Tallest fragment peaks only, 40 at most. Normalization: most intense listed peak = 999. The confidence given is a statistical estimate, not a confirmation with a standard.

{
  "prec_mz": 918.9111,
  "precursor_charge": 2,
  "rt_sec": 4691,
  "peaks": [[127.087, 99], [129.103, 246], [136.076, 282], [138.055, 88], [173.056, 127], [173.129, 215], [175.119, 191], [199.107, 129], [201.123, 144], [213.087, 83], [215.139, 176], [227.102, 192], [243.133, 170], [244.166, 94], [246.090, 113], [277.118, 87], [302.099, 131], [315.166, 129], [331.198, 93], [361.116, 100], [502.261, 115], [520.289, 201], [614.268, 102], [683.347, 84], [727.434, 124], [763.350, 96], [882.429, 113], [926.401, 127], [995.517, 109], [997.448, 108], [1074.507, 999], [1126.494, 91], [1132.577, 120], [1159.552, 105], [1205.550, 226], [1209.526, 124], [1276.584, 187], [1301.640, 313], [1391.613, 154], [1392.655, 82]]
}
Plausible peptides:
#1 TVNMDAMPMYYPFTR 99%
PTMs: none
Chemical formula: C82H121N19O23S3
Backbone bonds with an ion: 9 of 14
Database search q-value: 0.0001
Stretches of unproven order: T1-V2, P8-Y10, P12-T14
Labelled peaks: 136.076 is Imm-Y; 173.129 is a(2)+; 175.119 is y(1)+; 201.123 is b(2)+; 246.090 is internal-NM; 315.166 is b(3)+; 361.116 is internal-NMD; 520.289 is y(4)+; 683.347 is y(5)+; 1074.507 is y(8)+; 1205.550 is y(9)+; 1276.584 is y(10)+; 1391.613 is y(11)+

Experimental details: Taxonomy: Dreissena polymorpha. Proteins were digested with trypsin. Spectrometer: Q Exactive HF.